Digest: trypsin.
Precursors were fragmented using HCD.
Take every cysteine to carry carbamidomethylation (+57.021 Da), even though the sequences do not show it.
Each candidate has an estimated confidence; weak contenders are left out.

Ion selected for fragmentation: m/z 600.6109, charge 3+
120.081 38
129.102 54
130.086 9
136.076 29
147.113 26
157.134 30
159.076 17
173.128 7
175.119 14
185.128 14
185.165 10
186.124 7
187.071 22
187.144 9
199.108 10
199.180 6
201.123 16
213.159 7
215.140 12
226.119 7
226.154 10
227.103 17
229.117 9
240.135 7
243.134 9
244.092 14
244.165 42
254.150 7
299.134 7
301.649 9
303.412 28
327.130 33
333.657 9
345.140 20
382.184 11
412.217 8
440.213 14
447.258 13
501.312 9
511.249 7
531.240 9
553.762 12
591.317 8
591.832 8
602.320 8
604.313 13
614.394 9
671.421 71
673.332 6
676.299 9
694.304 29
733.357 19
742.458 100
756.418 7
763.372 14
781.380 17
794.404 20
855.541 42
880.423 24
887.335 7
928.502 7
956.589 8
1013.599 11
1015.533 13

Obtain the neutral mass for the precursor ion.
1798.811 Da, the result of (m/z minus 1.00728) times 3.

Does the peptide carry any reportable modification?
No reportable modification.

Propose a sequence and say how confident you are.
GSKEEYPEFECSIPK - high

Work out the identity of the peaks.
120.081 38 F immonium
129.102 54 y_1-18
130.086 9 y_1-17
136.076 29 Y immonium
147.113 26 y_1
157.134 30 ?
159.076 17 ?
173.128 7 ?
175.119 14 ?
185.128 14 ?
185.165 10 ?
186.124 7 ?
187.071 22 ?
187.144 9 ?
199.108 10 ?
199.180 6 ?
201.123 16 ?
213.159 7 ?
215.140 12 ?
226.119 7 ?
226.154 10 y_2-18
227.103 17 ?
229.117 9 ?
240.135 7 ?
243.134 9 ?
244.092 14 ?
244.165 42 y_2
254.150 7 ?
299.134 7 ?
301.649 9 ?
303.412 28 ?
327.130 33 ?
333.657 9 ?
345.140 20 ?
382.184 11 ?
412.217 8 ?
440.213 14 ?
447.258 13 ?
501.312 9 ?
511.249 7 ?
531.240 9 b_5
553.762 12 y_9^2
591.317 8 ?
591.832 8 ?
602.320 8 ?
604.313 13 y_5
614.394 9 ?
671.421 71 ?
673.332 6 ?
676.299 9 b_6-18
694.304 29 b_6
733.357 19 y_6
742.458 100 ?
756.418 7 ?
763.372 14 ?
781.380 17 ?
794.404 20 ?
855.541 42 ?
880.423 24 y_7
887.335 7 ?
928.502 7 ?
956.589 8 ?
1013.599 11 ?
1015.533 13 ?

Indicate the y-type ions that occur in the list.
y1, y2, y5, y6, y7 and y9.

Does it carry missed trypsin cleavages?
Missed after K3; count 1.

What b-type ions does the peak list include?
b5 and b6.

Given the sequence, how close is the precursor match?
From the calculated m/z, 600.6101, an error of +1.4 ppm follows.